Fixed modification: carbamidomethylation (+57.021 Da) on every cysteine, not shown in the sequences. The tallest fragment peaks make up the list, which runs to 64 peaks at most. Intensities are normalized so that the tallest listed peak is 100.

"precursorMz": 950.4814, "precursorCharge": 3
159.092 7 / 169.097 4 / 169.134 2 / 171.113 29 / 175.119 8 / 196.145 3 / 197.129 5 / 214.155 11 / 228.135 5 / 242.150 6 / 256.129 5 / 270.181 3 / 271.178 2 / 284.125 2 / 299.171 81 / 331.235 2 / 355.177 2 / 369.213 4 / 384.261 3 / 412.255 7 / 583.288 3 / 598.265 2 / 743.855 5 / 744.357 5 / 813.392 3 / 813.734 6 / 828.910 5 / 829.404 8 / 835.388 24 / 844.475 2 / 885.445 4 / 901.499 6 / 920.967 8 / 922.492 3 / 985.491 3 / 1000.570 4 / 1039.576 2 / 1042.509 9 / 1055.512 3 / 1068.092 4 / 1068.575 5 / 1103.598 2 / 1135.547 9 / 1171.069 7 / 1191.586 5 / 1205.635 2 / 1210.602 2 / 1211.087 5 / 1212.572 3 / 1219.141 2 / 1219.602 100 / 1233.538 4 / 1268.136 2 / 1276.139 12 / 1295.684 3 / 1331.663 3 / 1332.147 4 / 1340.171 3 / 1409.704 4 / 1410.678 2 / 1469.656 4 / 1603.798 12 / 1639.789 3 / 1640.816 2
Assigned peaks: 159.09 is imm(W), 169.10 is internal PA, 171.11 is b2, 175.12 is y1, 214.16 is internal QL-CO, 228.14 is internal VQ, 242.15 is internal QL, 271.18 is a3, 299.17 is b3, 355.18 is internal PAW, 384.26 is a4, 412.26 is b4, 598.27 is internal PAWNE, 743.86 is y11 2+, 744.36 is y11 2+ 13C, 828.91 is y13 2+, 829.40 is y13 2+ 13C, 835.39 is y6, 885.45 is y14 2+, 920.97 is y15 2+, 985.49 is y16 2+, 1042.51 is y17 2+, 1135.55 is y18 2+, 1171.07 is y19 2+, 1210.60 is y20-H2O 2+, 1211.09 is y20-NH3 2+, 1219.60 is y20 2+, 1233.54 is y9, 1276.14 is y21 2+, 1331.66 is y22-NH3 2+, 1340.17 is y22 2+, 1639.79 is y13-NH3
Peptide matches:
* AVQLPAWNEALGLPRPWDQQWSMR (confident)
PTMs: none | Precursor mass error: -0.3 ppm | Matched intensity: 77% | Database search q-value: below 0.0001 | Protein match: Methylmalonyl-CoA mutase (SPO0368, Q5LXF8) | Position in protein: 305-328 | Species: Ruegeria pomeroyi | Measured neutral mass: 2848.422 Da | Residues whose order the peaks leave open: A1-V2, G12-L13, P14-R15, P16-D18, Q19-M23
Likely interfering peptide: AVVAGEYDHLPEGAFYMVGGIDEVIAK (3+), giving 270.18 is b3, 331.24 is y3, 844.48 is y8, 901.50 is y9, 1000.57 is y10, 1055.51 is b10

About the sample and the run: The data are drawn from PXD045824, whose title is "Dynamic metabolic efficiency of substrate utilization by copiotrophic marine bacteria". Species in the dataset: Alteromonas macleodii and Ruegeria pomeroyi DSS-3. Sample details: strain: DSS-3; material: cells; medium: acetate. The peptides result from digestion with trypsin. Data were collected on Orbitrap Fusion.